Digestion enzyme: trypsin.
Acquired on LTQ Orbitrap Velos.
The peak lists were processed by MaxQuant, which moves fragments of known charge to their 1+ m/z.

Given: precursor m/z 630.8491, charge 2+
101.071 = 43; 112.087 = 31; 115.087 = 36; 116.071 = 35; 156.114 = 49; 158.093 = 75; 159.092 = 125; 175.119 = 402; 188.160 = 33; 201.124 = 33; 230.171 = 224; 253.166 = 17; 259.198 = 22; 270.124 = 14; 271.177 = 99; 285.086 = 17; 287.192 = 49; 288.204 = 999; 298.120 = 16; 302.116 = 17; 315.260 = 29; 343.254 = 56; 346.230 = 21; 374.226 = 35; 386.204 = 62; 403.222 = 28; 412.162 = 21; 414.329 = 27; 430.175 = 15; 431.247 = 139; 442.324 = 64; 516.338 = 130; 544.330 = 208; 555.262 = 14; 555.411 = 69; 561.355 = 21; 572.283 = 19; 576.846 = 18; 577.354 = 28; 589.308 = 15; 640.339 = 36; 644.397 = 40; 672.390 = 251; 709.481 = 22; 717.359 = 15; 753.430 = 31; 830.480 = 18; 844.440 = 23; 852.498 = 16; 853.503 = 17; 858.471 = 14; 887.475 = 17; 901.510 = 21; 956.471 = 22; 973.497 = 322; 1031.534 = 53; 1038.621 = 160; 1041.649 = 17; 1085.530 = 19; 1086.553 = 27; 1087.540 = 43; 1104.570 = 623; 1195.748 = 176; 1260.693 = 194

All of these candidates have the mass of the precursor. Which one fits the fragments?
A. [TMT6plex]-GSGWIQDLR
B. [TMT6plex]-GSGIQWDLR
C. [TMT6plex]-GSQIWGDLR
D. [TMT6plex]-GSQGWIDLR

B
Matches (b and y ions) = 9 for A, 11 for B, 8 for C and 8 for D.

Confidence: 0.99
Assignments: y2 288.204, y1 175.119, b7 973.497, b5 672.390, tag ion 230.171, b4 544.330, parent 1260.693, b3 431.247, a4 516.338, Imm-W 159.092, y2-NH3 271.177, y1-NH3 158.093, y3-NH3 386.204, b1 287.192, Imm-Q 101.071, a5 644.397, b2 374.226, Imm-R-NH3 112.087, a1 259.198, b7-NH3 956.471, a2 346.230, y4-NH3 572.283, y7 887.475, internal WD 302.116, y4 589.308, internal QWD 430.175, b6 858.471